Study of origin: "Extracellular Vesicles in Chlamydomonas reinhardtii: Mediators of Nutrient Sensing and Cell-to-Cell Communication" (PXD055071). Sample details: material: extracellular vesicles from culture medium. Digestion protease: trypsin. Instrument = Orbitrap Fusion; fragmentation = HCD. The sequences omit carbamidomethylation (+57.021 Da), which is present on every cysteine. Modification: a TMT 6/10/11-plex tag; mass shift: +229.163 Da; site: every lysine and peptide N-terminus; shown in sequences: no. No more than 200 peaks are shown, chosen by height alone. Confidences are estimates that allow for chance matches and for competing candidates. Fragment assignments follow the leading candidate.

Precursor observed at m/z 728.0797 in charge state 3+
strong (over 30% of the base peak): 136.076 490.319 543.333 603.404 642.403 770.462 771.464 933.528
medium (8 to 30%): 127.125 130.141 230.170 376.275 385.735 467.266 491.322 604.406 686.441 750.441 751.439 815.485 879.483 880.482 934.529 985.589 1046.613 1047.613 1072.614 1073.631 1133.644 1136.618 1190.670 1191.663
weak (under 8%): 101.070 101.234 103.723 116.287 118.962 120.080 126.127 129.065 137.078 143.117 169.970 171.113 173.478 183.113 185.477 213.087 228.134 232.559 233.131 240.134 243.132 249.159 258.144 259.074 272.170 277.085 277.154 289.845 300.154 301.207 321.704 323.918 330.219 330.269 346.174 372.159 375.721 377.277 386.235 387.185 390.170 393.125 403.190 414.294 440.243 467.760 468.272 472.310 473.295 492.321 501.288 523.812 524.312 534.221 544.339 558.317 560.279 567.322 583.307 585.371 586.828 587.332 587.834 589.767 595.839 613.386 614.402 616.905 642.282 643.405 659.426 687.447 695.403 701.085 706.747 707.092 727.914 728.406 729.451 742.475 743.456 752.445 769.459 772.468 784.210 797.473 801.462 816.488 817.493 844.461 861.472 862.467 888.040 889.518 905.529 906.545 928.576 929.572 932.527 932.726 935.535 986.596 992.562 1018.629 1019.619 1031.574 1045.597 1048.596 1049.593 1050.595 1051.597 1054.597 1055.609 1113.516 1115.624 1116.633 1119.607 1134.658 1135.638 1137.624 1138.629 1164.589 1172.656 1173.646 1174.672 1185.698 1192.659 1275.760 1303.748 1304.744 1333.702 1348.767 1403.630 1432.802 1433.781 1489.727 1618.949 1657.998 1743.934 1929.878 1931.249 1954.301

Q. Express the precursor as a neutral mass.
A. Applying (m/z − 1.00728) × 3 yields 2181.217 Da.

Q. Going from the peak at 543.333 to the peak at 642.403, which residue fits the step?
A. Between the peaks lies a gap of 99.070, matching valine (V), for which the residue mass is 99.068.

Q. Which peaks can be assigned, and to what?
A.
m/z 101.07: imm. Q
m/z 126.13: tag reporter
m/z 127.13: tag reporter
m/z 130.14: tag reporter
m/z 136.08: imm. Y
m/z 137.08: imm. Y M+1
m/z 143.12: internal-GL-CO
m/z 171.11: internal-GL
m/z 228.13: internal-VQ
m/z 230.17: tag ion
m/z 240.13: internal-LSG-H2O
m/z 243.13: internal-LE
m/z 249.16: internal-YL-CO
m/z 258.14: internal-LSG
m/z 259.07: internal-EM(+15.99)-H2O
m/z 277.09: internal-EM(+15.99)
m/z 277.15: internal-YL
m/z 300.15: internal-GLE
m/z 301.21: b1+
m/z 372.16: internal-LEM(+15.99)-H2O
m/z 375.72: y4++
m/z 376.28: y1+
m/z 377.28: y1+ M+1
m/z 387.19: internal-SGLE
m/z 390.17: internal-LEM(+15.99)
m/z 414.29: b2+
m/z 440.24: y5++
m/z 472.31: y2-H2O+
m/z 473.30: y2-NH3+
m/z 490.32: y2+
m/z 491.32: y2+ M+1
m/z 492.32: y2+ M+2
m/z 543.33: b3+
m/z 544.34: b3+ M+1
m/z 603.40: y3+
m/z 604.41: y3+ M+1
m/z 642.40: b4+
m/z 643.41: b4+ M+1
m/z 686.44: y4-CH4SO+
m/z 687.45: y4-CH4SO+ M+1
m/z 706.75: precursor-CH4SO+++
m/z 750.44: y4+
m/z 751.44: y4+ M+1
m/z 752.45: y4+ M+2
m/z 770.46: b5+
m/z 771.46: b5+ M+1
m/z 772.47: b5+ M+2
m/z 815.49: y5-CH4SO+
m/z 816.49: y5-CH4SO+ M+1
m/z 817.49: y5-CH4SO+ M+2
m/z 861.47: y5-H2O+
m/z 879.48: y5+
m/z 880.48: y5+ M+1
m/z 905.53: a6+
m/z 933.53: b6+
m/z 934.53: b6+ M+1
m/z 935.54: b6+ M+2
m/z 985.59: y7-CH4SO+
m/z 986.60: y7-CH4SO+ M+1
m/z 992.56: y6+
m/z 1031.57: y7-H2O+
m/z 1046.61: b7+
m/z 1047.61: b7+ M+1
m/z 1049.59: y7+
m/z 1050.60: y7+ M+1
m/z 1051.60: y7+ M+2
m/z 1115.62: b8-H2O+
m/z 1116.63: b8-NH3+
m/z 1119.61: y8-NH3+
m/z 1133.64: b8+
m/z 1136.62: y8+
m/z 1137.62: y8+ M+1
m/z 1138.63: y8+ M+2
m/z 1172.66: b9-H2O+
m/z 1190.67: b9+
m/z 1191.66: b9+ M+1
m/z 1192.66: b9+ M+2
m/z 1275.76: a10+
m/z 1303.75: b10+
m/z 1304.74: b10+ M+1
m/z 1348.77: y10-CH4SO+
m/z 1432.80: b11+

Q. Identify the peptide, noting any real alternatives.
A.
#1 ALEVQYLSGLEM(+15.99)INK - near certain, 99%

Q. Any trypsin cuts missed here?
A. No.

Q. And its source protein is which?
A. Cytoplasmic dynein 2 heavy chain 1 (DHC1B, Q9SMH5), residues 809 to 823; number of other genes with the same peptide: 1.

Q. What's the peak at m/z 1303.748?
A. That peak, m/z 1303.748, is b10+: the first 10 residues (ALEVQYLSGL), charge 1+.

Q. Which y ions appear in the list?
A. y1, y2, y3, y4, y5, y6, y7 and y8.